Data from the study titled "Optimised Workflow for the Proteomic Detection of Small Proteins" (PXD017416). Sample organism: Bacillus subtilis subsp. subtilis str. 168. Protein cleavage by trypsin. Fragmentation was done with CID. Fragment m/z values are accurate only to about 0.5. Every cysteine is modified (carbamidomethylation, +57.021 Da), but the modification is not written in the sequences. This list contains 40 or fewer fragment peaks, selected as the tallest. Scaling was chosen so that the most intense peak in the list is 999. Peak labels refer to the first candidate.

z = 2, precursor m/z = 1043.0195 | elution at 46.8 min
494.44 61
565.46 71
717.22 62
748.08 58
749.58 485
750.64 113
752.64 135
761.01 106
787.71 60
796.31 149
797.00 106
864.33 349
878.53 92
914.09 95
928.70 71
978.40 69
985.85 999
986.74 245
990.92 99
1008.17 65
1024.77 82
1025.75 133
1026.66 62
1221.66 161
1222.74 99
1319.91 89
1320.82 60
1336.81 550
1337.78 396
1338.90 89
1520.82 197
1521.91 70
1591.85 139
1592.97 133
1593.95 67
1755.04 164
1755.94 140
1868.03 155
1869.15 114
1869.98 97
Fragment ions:
ion	m/z
y4+	494.44
y5+	565.46
y7+	749.58
y16++	864.33
y17++	928.70
y18++	985.85
b11+	1221.66
b12+	1336.81
b14+	1520.82
b14++	761.01
b15+	1591.85
b16+	1755.04
b17+	1868.03
y7+ iso1	750.64
b11+ iso1	1222.74
b12+ iso1	1337.78
b14+ iso1	1521.91
b15+ iso1	1592.97
b16+ iso1	1755.94
b17+ iso1	1869.15
Candidate sequences:
- DNESGYSNRVVDLAAYIAK [90%]
PTMs: none; Chemical formula: C90H141N25O32; Calculated mass: 2084.0174 Da; Matched intensity: 70%; Bond coverage: 9 of 18; Neutral mass: 2084.024 Da; Order not shown by the fragments: S4-V11, L13-A14, A18-K19